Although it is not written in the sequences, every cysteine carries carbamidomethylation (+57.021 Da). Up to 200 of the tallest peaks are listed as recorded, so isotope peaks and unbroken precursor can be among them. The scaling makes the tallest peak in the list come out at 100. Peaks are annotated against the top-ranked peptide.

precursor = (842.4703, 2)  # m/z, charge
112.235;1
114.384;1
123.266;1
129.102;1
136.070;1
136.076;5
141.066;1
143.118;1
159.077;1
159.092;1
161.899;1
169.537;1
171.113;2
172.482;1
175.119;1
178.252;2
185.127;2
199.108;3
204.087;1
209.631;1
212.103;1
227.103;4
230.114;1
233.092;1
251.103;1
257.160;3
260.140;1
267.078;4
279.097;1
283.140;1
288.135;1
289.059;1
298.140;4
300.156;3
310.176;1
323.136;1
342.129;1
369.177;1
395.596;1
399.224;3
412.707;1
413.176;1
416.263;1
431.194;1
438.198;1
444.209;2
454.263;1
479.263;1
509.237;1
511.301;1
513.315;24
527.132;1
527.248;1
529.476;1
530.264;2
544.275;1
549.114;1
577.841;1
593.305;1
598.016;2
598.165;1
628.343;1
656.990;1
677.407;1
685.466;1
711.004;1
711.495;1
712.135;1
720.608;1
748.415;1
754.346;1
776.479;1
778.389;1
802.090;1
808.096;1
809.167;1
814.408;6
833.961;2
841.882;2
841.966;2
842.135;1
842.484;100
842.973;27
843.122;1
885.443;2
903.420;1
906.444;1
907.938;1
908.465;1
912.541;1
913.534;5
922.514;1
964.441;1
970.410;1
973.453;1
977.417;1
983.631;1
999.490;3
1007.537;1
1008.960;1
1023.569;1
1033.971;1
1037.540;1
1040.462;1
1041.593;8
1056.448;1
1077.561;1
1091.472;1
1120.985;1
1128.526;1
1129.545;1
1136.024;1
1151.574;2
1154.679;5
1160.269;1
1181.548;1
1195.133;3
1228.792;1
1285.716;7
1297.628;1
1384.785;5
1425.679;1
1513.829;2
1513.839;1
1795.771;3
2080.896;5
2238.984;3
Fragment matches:
ion	m/z
y1 +R[Label:13C(6)15N(4)]	185.13
y5	677.41
y6 +V	776.48
y7 +H	913.53
y8 +Q	1041.59
y9 +I	1154.68
y9^2	577.84
y10 +M	1285.72
y11 +V	1384.79
y12 +E	1513.83
b2 +AV	171.11
b3 +E	300.16
b4 +V	399.22
b5 +M	530.26
b8 +IQH	908.47
b9 +V	1007.54
y12-H2O^2	748.42
a2	143.12
parent-NH3^2	833.96
Call: AVEVMIQHVENLK[Label:13C(6)15N(2)]R[Label:13C(6)15N(4)]
Est. probability: 99%
Also possible: none in contention
PTMs: a heavy SILAC label on K13 and a heavy SILAC label on R14 | Chemical formula: C60[13C]12H124N16[15N]6O21S | Calculated monoisotopic mass: 1682.9257 Da | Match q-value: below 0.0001 | Protein match: Inositol 1,4,5-triphosphate receptor associated 2 (IRAG2, Q12912) | Residues the ladder does not order: A1-V2, E10-K13

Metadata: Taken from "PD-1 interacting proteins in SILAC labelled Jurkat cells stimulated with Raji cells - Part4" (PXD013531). The biological material was derived from Homo sapiens. Jurkat-PD-1-OST cells mixed with SILAC heavy (Lys8/Arg10) Raji cells plus SEE, lysed in n-dodecyl-β-maltoside, Strep-Tactin affinity purification, trypsin digestion; Orbitrap Fusion Lumos HCD data-dependent acquisition. Conditions of this sample: strain: Jurkat T cells with heavy-labelled Raji B cells; material: PD-1-OST affinity-purified complexes from cell lysate; extract: Strep-Tactin affinity purification. Digested with trypsin. The data come from Orbitrap Fusion Lumos. Fragment peaks have been charge-reduced to 1+ wherever their charge could be determined.